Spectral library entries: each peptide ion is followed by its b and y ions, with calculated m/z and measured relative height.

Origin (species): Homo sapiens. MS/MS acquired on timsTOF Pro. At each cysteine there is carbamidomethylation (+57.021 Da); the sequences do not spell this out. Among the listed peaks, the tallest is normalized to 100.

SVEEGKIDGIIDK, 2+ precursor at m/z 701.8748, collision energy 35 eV
262.140[92] y2 | 316.150[70] b3 | 375.224[59] y3 | 445.193[23] b4 | 488.308[47] y4 | 502.214[44] b5
545.329[62] y5 | 630.309[36] b6 | 660.356[74] y6 | 743.393[43] b7 | 773.440[55] y7 | 858.420[34] b8
901.535[55] y8 | 915.442[78] b9 | 958.557[100] y9 | 1028.526[36] b10 | 1087.599[78] y10 | 1141.610[26] b11
1216.642[37] y11 | 1256.637[39] b12

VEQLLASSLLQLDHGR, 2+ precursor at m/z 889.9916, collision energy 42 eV
357.177[68] b3 | 369.199[43] y3 | 470.261[86] b4 | 484.226[31] y4 | 583.345[100] b5 | 597.310[80] y5
654.382[16] b6 | 725.369[25] y6 | 741.414[28] b7 | 828.446[12] b8 | 838.453[36] y7 | 941.530[14] b9
951.537[17] y8 | 1038.569[28] y9 | 1054.614[15] b10 | 1125.601[30] y10 | 1182.673[10] b11 | 1196.638[34] y11
1295.757[13] b12 | 1309.722[18] y12 | 1422.806[22] y13 | 1547.843[5] b14 | 1550.865[4] y14

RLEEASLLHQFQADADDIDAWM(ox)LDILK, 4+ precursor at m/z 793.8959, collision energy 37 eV
300.161[44] b5++ | 373.281[47] y3 | 399.235[34] b3 | 467.757[42] y7++ | 488.308[79] y4 | 525.291[40] b9++
528.278[63] b4 | 589.320[66] b10++ | 599.315[19] b5 | 601.392[99] y5 | 662.854[62] b11++ | 686.347[20] b6
726.883[67] b12++ | 748.427[46] y6 | 762.402[99] b13++ | 799.431[22] b7 | 819.915[83] b14++ | 855.434[59] b15++
912.515[41] b8 | 912.947[35] b16++ | 934.507[53] y7 | 970.461[100] b17++ | 1005.544[58] y8 | 1027.003[68] b18++
1084.516[62] b19++ | 1120.035[30] b20++ | 1120.571[87] y9 | 1213.075[17] b21++ | 1324.701[10] b11

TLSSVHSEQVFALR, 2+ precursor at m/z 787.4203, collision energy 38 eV
215.139[81] b2 | 488.271[100] b5 | 625.330[72] b6 | 733.436[42] y6 | 862.478[74] y7 | 949.510[49] y8
969.464[32] b9 | 1068.532[62] b10 | 1086.569[58] y9 | 1272.670[28] y11 | 1359.702[35] y12 | 1399.722[60] b13

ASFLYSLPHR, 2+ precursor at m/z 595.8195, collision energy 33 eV
306.145[26] b3 | 312.178[29] y2 | 409.231[60] y3 | 419.229[26] b4 | 522.315[27] y4 | 582.292[20] b5
609.347[100] y5 | 772.410[72] y6 | 885.494[37] y7 | 1032.562[24] y8 | 1119.595[8] y9

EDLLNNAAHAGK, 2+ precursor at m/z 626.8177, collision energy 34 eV
245.077[100] b2 | 358.161[59] b3 | 412.230[25] y4 | 483.267[30] y5 | 554.305[10] y6 | 668.347[34] y7
699.331[24] b6 | 782.390[43] y8 | 895.474[9] y9 | 978.464[32] b9 | 1008.559[9] y10 | 1049.501[10] b10
1123.585[4] y11

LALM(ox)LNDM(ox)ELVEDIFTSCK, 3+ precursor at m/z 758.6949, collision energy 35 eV
298.213[74] b3 | 307.143[28] y2 | 394.175[99] y3 | 445.248[52] b4 | 495.223[71] y4 | 558.332[41] b5
642.292[100] y5 | 672.375[7] b6 | 744.341[36] y12++ | 755.376[31] y6 | 787.402[50] b7 | 870.403[48] y7
934.437[33] b8 | 999.445[50] y8 | 1045.478[31] y17++ | 1063.480[79] b9 | 1098.514[43] y9 | 1176.564[25] b10
1211.598[26] y10 | 1275.632[23] b11 | 1340.640[17] y11 | 1404.675[7] b12

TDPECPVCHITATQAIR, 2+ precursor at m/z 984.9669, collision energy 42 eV
288.203[86] y2 | 314.135[61] b3 | 443.177[62] b4 | 588.346[43] y5 | 603.208[80] b5 | 659.383[86] y6
760.431[82] y7 | 873.515[39] y8 | 959.360[79] b8 | 1010.574[100] y9

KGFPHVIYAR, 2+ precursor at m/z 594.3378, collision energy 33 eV
333.192[57] b3 | 409.219[53] y3 | 522.303[36] y4 | 567.304[24] b5 | 621.372[78] y5 | 666.372[18] b6
758.431[59] y6 | 779.456[51] b7 | 855.484[100] y7 | 1002.552[13] y8 | 1059.573[44] y9